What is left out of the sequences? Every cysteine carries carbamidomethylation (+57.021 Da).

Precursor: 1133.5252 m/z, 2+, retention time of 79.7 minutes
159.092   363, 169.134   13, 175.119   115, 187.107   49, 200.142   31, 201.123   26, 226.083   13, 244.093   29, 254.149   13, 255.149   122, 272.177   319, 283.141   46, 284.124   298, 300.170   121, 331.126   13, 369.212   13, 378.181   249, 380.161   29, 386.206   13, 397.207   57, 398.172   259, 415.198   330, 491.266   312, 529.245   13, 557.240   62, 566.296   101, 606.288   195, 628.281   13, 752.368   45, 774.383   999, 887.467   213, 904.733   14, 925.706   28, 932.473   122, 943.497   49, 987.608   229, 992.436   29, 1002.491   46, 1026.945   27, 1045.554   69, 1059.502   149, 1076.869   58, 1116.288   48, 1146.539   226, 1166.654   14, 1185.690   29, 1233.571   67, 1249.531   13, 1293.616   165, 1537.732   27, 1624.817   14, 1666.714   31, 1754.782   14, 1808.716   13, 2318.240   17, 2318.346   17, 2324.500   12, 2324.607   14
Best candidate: WLDVSENEFSGDLPADLCAK (very strong, 99%)
Formula: C99H148N24O35S
Calculated monoisotopic mass: 2265.0260 Da
Intensity explained: 70%
Bond coverage: 11 of 19
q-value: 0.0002
Peak labels:
159.092   363 <Imm-W>, 169.134   13 <?>, 175.119   115 <?>, 187.107   49 <int. VS>, 200.142   31 <?>, 201.123   26 <y2-NH3>, 226.083   13 <int. EN-H2O>, 244.093   29 <int. EN>, 254.149   13 <?>, 255.149   122 <?>, 272.177   319 <a2>, 283.141   46 <?>, 284.124   298 <int. PAD>, 300.170   121 <b2>, 331.126   13 <int. SEN>, 369.212   13 <?>, 378.181   249 <y3>, 380.161   29 <?>, 386.206   13 <?>, 397.207   57 <int. DLPA>, 398.172   259 <?>, 415.198   330 <b3>, 491.266   312 <y4>, 529.245   13 <?>, 557.240   62 <int. PADLC>, 566.296   101 <?>, 606.288   195 <y5>, 628.281   13 <?>, 752.368   45 <?>, 774.383   999 <y7>, 887.467   213 <y8>, 904.733   14 <?>, 925.706   28 <?>, 932.473   122 <?>, 943.497   49 <?>, 987.608   229 <?>, 992.436   29 <?>, 1002.491   46 <y9>, 1026.945   27 <?>, 1045.554   69 <?>, 1059.502   149 <y10>, 1076.869   58 <?>, 1116.288   48 <?>, 1146.539   226 <y11>, 1166.654   14 <?>, 1185.690   29 <?>, 1233.571   67 <?>, 1249.531   13 <?>, 1293.616   165 <y12>, 1537.732   27 <?>, 1624.817   14 <?>, 1666.714   31 <?>, 1754.782   14 <?>, 1808.716   13 <?>, 2318.240   17 <?>, 2318.346   17 <?>, 2324.500   12 <?>, 2324.607   14 <?>

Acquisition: Organism(s): Arabidopsis thaliana. Conditions of this sample: strain: Col-0; material: roots; treatment: naphthyl acetic acid; dose: 5 µM; time: 3 days after treatment (17 days growth); medium: 0.3x Murashige and Skoog, 1% sucrose, liquid; extract: anti-GFP co-immunoprecipitation of crosslinked microsomes. The proteins had been digested by trypsin. The instrument in this experiment was Q Exactive.